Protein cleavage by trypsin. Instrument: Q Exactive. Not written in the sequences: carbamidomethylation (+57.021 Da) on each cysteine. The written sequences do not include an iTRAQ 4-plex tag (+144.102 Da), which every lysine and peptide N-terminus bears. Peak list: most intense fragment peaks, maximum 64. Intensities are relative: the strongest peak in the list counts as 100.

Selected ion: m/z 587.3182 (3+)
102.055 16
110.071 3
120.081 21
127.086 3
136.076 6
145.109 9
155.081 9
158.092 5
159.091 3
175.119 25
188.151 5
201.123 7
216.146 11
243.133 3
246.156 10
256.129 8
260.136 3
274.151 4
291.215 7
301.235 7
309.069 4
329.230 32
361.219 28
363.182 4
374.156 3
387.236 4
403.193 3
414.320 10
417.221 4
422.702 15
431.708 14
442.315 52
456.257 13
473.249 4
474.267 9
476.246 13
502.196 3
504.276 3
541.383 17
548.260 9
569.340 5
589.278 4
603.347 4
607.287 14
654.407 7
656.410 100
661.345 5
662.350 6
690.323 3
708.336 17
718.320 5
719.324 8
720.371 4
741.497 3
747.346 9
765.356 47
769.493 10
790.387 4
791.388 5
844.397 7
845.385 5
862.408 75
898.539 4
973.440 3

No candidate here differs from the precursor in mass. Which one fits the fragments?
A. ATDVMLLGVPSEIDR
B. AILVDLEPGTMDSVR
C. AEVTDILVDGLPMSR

Candidate B, AILVDLEPGTMDSVR. b and y ions that find a matching peak: 2 for A, 15 for B and 2 for C.

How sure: 0.99
Interpreted peaks: immonium E = 102.055; internal PG-CO = 127.086; tag ion = 145.109; internal PG = 155.081; y1-NH3 = 158.092; y1 = 175.119; a1 = 188.151; b1 = 216.146; internal LE = 243.133; internal PGT = 256.129; a2 = 301.235; b2 = 329.230; y3 = 361.219; a3 = 414.320; y8-H2O^2+ = 422.702; y8^2+ = 431.708; b3 = 442.315; y4 = 476.246; internal PGTMD = 502.196; b4 = 541.383; y5-H2O = 589.278; y5 = 607.287; b5 = 656.410; y6-H2O = 690.323; y6 = 708.336; a6 = 741.497; y7-H2O = 747.346; y7 = 765.356; b6 = 769.493; y8-H2O = 844.397; y8-NH3 = 845.385; y8 = 862.408; b7 = 898.539; y9-H2O = 973.440